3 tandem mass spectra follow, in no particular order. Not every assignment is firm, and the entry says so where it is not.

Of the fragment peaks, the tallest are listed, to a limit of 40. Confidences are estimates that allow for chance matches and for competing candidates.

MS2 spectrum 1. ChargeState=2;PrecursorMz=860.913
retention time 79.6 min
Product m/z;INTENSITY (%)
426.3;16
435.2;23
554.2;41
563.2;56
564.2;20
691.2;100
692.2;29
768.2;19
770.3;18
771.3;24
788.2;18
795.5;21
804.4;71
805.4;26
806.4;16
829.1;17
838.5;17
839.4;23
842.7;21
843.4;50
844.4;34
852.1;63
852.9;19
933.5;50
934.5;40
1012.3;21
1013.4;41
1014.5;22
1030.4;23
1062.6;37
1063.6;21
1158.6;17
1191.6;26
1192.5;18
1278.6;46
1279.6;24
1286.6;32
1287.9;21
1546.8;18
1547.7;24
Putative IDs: unknown

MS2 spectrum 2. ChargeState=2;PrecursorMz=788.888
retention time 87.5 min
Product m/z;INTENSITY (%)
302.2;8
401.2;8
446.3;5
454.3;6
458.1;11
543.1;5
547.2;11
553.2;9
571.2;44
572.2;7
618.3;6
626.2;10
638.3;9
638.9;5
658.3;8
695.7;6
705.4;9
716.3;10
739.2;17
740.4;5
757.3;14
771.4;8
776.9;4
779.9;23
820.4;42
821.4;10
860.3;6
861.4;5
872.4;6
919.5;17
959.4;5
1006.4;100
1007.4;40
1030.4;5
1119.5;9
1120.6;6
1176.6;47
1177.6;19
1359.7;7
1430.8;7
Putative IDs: unknown

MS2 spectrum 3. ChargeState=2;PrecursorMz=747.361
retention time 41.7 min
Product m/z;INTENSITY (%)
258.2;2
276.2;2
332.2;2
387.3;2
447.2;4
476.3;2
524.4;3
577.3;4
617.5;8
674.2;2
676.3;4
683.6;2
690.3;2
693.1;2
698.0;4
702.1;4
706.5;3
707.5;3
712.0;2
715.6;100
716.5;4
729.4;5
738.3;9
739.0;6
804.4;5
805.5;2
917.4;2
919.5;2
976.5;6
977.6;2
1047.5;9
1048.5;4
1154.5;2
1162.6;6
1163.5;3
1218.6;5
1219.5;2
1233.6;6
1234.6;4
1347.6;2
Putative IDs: unidentified

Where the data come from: The sample was digested using trypsin. Instrument: LTQ Orbitrap Velos (fragmentation by CID). Fragments were measured at unit resolution, so match them within 0.5 m/z.